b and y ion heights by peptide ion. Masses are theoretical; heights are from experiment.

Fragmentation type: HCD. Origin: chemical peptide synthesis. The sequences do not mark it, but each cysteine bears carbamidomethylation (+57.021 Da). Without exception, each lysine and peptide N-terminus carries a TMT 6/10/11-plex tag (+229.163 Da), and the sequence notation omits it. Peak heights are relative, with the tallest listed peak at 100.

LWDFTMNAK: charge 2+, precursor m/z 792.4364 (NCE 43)
343.254 / 100 b1 | 376.276 / 57 y1 | 447.313 / 31 y2 |
529.334 / 16 b2 | 561.356 / 25 y3 | 644.361 / 91 b3 |
692.396 / 18 y4 | 791.429 / 21 b4 | 793.444 / 12 y5 |
892.477 / 20 b5 | 940.512 / 11 y6 | 1055.539 / 7 y7 |
1137.560 / 9 b7

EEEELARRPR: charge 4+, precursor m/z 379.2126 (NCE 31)
175.119 / 100 y1 | 256.837 / 33 y6+++ | 272.172 / 17 y2 |
299.851 / 25 y7+++ | 328.209 / 16 y5++ | 342.865 / 20 y8+++ |
359.213 / 55 b1 | 384.751 / 30 y6++ | 385.879 / 6 y9+++ |
449.272 / 40 y7++ | 488.255 / 59 b2 | 513.794 / 16 y8++ |
578.315 / 13 y9++ | 617.298 / 33 b3 | 746.341 / 20 b4

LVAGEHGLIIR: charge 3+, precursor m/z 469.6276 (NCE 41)
175.119 / 40 y1 | 288.203 / 9 y2 | 343.254 / 46 b1 |
354.729 / 17 y6++ | 401.287 / 14 y3 | 418.745 / 21 b6++ |
419.251 / 8 y7++ | 442.323 / 42 b2 | 447.256 / 23 b7++ |
447.761 / 10 y8++ | 483.280 / 2 y9++ | 503.798 / 2 b8++ |
513.360 / 31 b3 | 514.371 / 24 y4 | 570.381 / 51 b4 |
571.393 / 100 y5 | 699.424 / 52 b5 | 708.452 / 12 y6 |
837.494 / 2 y7 | 894.516 / 5 y8 | 965.553 / 6 y9 |
1064.621 / 3 y10

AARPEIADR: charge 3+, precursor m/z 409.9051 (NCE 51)
175.119 / 100 y1 | 181.095 / 1 y3++ | 264.676 / 6 b3++ |
290.146 / 7 y2 | 301.207 / 55 b1 | 313.203 / 3 b4++ |
361.183 / 11 y3 | 372.244 / 25 b2 | 377.724 / 10 b5++ |
474.267 / 15 y4 | 603.310 / 7 y5 | 700.362 / 9 y6

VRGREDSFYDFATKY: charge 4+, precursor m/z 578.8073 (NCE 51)
182.081 / 19 y1 | 233.492 / 2 b4+++ | 243.174 / 5 b2++ |
276.506 / 4 b5+++ | 314.849 / 100 b6+++ | 329.239 / 13 b1 |
343.859 / 11 b7+++ | 349.735 / 19 b4++ | 392.882 / 4 b8+++ |
414.256 / 15 b5++ | 447.237 / 3 b9+++ | 471.770 / 62 b6++ |
485.340 / 4 b2 | 485.579 / 12 b10+++ | 515.286 / 16 b7++ |
539.339 / 40 y2 | 542.361 / 4 b3 | 588.820 / 8 b8++ |
640.387 / 29 y3 | 670.351 / 9 b9++ | 711.424 / 9 y4 |
727.865 / 16 b10++

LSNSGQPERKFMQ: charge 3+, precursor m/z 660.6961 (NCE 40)
147.076 / 73 y1 | 278.117 / 14 y2 | 343.254 / 96 b1 |
430.286 / 43 b2 | 469.776 / 35 y5++ | 544.329 / 72 b3 |
582.823 / 18 y7++ | 599.823 / 19 b9++ | 631.361 / 59 b4 |
675.364 / 14 y9++ | 688.383 / 85 b5 | 718.880 / 12 y10++ |
775.901 / 11 y11++ | 782.443 / 35 y4 | 816.441 / 93 b6 |
819.417 / 39 y12++ | 913.494 / 100 b7 | 1042.537 / 12 b8 |
1164.640 / 31 y7

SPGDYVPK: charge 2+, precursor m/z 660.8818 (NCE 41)
317.202 / 36 b1 | 376.276 / 12 y1 | 471.276 / 2 b3 |
473.328 / 100 y2 | 572.397 / 6 y3 | 586.303 / 45 b4 |
735.460 / 5 y4 | 749.367 / 20 b5 | 848.435 / 10 b6 |
907.509 / 1 y6 | 1004.561 / 5 y7

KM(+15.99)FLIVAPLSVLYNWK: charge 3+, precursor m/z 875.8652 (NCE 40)
294.218 / 3 b1++ | 367.735 / 6 b2++ | 376.276 / 58 y1 |
441.270 / 31 b3++ | 497.812 / 86 b4++ | 554.354 / 100 b5++ |
562.355 / 55 y2 | 587.428 / 14 b1 | 603.888 / 70 b6++ |
639.406 / 70 b7++ | 676.398 / 60 y3 | 687.933 / 3 b8++ |
734.464 / 3 b2 | 744.475 / 9 b9++ | 787.991 / 3 b10++ |
839.461 / 68 y4 | 881.532 / 4 b3 | 952.545 / 42 y5 |
994.616 / 14 b4 | 1051.614 / 13 y6 | 1107.700 / 16 b5 |
1138.646 / 20 y7 | 1206.768 / 15 b6 | 1251.730 / 8 y8 |
1277.806 / 15 b7 | 1348.783 / 24 y9 | 1419.820 / 5 y10 |
1518.888 / 2 y11

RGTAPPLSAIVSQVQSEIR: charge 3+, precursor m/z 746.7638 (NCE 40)
175.119 / 27 y1 | 222.150 / 1 b2++ | 272.674 / 2 b3++ |
288.203 / 29 y2 | 308.192 / 12 b4++ | 356.719 / 93 b5++ |
386.271 / 4 b1 | 405.245 / 70 b6++ | 417.246 / 3 y3 |
461.787 / 45 b7++ | 504.278 / 13 y4 | 505.303 / 100 b8++ |
540.822 / 81 b9++ | 544.340 / 4 b3 | 597.364 / 22 b10++ |
632.336 / 23 y5 | 646.898 / 6 b11++ | 690.414 / 4 b12++ |
712.430 / 3 b5 | 731.405 / 27 y6 | 809.483 / 2 b6 |
812.457 / 1 y15++ | 859.463 / 20 y7 | 922.567 / 8 b7 |
946.495 / 93 y8 | 1009.599 / 13 b8 | 1045.564 / 73 y9 |
1080.636 / 34 b9 | 1158.648 / 19 y10 | 1193.720 / 7 b10 |
1229.685 / 12 y11 | 1316.717 / 21 y12 | 1429.801 / 4 y13 |
1526.854 / 4 y14

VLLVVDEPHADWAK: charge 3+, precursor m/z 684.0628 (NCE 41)
329.239 / 41 b1 | 376.276 / 44 y1 | 442.323 / 58 b2 |
447.313 / 45 y2 | 478.761 / 15 y6++ | 527.288 / 6 y7++ |
555.407 / 100 b3 | 616.366 / 7 b9++ | 633.392 / 61 y3 |
651.885 / 1 b10++ | 654.475 / 88 b4 | 709.398 / 7 b11++ |
748.419 / 42 y4 | 753.544 / 22 b5 | 819.456 / 51 y5 |
868.570 / 69 b6 | 956.515 / 10 y6 | 997.613 / 36 b7 |
1053.568 / 7 y7 | 1297.637 / 1 y9

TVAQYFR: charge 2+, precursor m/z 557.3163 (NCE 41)
175.119 / 78 y1 | 322.187 / 10 y2 | 331.218 / 32 b1 |
430.286 / 45 b2 | 485.251 / 8 y3 | 501.323 / 74 b3 |
613.309 / 7 y4 | 629.382 / 100 b4 | 684.346 / 18 y5 |
783.415 / 19 y6 | 792.445 / 23 b5